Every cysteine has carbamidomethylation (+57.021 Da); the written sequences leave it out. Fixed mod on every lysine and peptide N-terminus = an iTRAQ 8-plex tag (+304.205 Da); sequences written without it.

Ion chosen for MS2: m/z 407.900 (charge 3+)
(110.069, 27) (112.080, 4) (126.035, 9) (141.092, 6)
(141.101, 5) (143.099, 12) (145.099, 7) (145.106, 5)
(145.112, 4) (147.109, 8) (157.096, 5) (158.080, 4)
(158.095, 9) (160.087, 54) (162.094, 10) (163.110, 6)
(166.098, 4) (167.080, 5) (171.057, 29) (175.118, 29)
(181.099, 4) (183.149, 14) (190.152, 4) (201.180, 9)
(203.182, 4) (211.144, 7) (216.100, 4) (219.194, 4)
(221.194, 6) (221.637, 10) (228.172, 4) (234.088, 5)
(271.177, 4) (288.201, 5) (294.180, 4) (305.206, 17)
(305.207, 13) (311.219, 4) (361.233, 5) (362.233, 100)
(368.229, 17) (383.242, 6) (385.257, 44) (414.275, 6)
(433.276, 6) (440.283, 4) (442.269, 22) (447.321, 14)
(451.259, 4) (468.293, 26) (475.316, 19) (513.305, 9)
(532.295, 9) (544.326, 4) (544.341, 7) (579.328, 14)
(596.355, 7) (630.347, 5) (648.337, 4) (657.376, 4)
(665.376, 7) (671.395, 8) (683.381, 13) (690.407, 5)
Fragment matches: 158.095 y1-NH3, 175.118 y1, 271.177 y2-NH3, 288.201 y2, 362.233 b1, 368.229 y3-NH3, 385.257 y3, 447.321 a2, 468.293 y4-CH4SO, 475.316 b2, 532.295 y4, 544.341 b3-H2O, 683.381 y6-CH4SO, 690.407 b4
Proposed peptide: GISQM(ox)PLR
ID confidence: very strong, 99%
Calculated mass: 1220.6854 Da | Backbone bonds with an ion: 6 of 7 | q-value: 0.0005 | Source protein: Bifunctional purine biosynthesis protein ATIC (Atic, Q9CWJ9)

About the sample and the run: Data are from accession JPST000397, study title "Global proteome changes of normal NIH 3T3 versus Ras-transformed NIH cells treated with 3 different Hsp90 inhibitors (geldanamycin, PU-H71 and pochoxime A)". Organism of origin: Mus musculus. Recorded for this sample: material: cultured fibroblast cells; time: 24 h treatment; medium: DMEM with 10% fetal bovine serum; mixed in run: normal NIH-3T3 and Ras-transformed NIH-3T3 cells treated with vehicle (DMSO), geldanamycin, PU-H71 or pochoxime A. The protease used was trypsin. Recorded on TripleTOF 5600.